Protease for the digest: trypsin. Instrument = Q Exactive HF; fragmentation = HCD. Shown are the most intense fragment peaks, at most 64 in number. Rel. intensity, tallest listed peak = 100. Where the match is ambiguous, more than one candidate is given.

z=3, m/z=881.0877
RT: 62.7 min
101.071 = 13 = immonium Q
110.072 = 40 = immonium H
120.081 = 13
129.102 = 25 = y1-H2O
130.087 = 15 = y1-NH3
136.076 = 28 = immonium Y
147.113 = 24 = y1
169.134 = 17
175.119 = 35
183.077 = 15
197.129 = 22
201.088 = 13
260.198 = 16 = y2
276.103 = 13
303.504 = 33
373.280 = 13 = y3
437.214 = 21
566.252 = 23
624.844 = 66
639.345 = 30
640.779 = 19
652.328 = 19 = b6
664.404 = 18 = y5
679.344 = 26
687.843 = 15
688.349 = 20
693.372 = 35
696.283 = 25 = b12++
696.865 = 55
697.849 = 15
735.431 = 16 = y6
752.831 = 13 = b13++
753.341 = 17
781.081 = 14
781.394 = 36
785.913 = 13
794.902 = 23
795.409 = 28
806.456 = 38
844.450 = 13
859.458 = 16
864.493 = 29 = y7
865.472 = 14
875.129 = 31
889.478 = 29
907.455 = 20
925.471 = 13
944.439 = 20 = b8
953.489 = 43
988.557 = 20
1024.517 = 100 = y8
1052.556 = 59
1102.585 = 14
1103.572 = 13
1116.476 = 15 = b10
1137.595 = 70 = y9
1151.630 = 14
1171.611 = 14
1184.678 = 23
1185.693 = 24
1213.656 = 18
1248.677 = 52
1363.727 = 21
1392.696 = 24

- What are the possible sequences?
  MVHNGIEYGDM(ox)QLIC(cam)EAYQLLK, 0.99